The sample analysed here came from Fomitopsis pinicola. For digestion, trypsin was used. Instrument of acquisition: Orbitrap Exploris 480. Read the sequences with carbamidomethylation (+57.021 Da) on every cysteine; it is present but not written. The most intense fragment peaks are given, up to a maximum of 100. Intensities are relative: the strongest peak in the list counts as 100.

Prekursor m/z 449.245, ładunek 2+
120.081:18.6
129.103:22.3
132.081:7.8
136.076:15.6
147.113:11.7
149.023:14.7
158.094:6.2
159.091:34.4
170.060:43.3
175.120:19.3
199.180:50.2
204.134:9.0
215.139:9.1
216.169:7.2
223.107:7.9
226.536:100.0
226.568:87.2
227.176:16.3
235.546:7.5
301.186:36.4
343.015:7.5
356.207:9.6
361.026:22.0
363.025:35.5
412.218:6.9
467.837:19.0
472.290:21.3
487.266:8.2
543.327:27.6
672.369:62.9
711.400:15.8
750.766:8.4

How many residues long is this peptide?
Residue count: 8.

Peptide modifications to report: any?
None.

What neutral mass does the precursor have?
896.475 Da, obtained as 2 × (m/z − 1.00728).

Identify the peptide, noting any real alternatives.
WPAIEPGK
Certainty: fairly confident, 95%

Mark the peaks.
301.186 = y3+; 159.091 = Imm-W; 129.103 = y1-H2O+; 711.400 = y7+; 147.113 = y1+; 356.207 = y7++; 204.134 = y2+; 412.218 = y4-H2O+

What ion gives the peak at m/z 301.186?
m/z 301.186 is y3+: the last 3 residues (PGK), charge 1+.

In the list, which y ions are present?
y1, y2, y3 and y7.

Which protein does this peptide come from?
proline--tRNA ligase (FOMPIDRAFT_1128514, S8DXT1, Fomitopsis schrenkii), residues 689 to 696.

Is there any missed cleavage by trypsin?
There are none.